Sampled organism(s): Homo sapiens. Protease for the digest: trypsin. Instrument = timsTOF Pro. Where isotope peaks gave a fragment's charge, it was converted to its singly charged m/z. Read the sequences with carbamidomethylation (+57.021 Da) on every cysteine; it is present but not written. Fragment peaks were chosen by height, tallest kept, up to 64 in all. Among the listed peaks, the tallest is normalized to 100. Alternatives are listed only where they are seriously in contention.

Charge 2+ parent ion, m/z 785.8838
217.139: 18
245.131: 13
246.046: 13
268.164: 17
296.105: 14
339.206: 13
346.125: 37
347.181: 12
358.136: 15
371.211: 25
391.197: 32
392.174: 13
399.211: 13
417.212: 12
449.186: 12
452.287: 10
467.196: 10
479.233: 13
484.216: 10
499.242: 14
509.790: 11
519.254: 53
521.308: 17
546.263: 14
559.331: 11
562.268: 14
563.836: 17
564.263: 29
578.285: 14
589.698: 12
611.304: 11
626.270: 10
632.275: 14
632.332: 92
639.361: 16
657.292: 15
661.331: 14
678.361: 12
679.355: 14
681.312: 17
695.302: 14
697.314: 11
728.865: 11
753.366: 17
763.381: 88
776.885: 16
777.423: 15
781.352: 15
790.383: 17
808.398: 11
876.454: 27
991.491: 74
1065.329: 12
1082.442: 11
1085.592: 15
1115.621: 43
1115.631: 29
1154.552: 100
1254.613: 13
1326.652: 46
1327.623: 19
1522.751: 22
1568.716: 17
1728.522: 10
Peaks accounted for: 391.197 y3+ +ESR | 519.254 y4+ +Q | 632.332 y5+ +I | 763.381 y6+ +M | 876.454 y7+ +L | 991.491 y8+ +D | 1154.552 y9+ +Y | 1326.652 y11+ +TA | 245.131 b2+ +ML | 417.212 b4+ +TA | 695.302 b6+ +YD | 808.398 b7+ +L | 399.211 b4-H2O+ | 562.268 b5-H2O+ | 790.383 b7-H2O+ | 217.139 a2+ | 776.885 parent-H2O++
Proposed sequence: MLTAYDLMIQESR
Probability correct: 0.99
Next best: nothing close
Monoisotopic mass: 1569.7531 Da
Mass error: -0.0 ppm
Share of listed intensity explained: 47%
Backbone bonds with an ion: 8 of 12
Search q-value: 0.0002
Protein match: Inactive phospholipase C-like protein 1 (PLCL1, Q15111)
Taxon: Homo sapiens
Observed mass: 1569.753 Da
Stretches of unproven order: M1-L2, T3-A4, E11-R13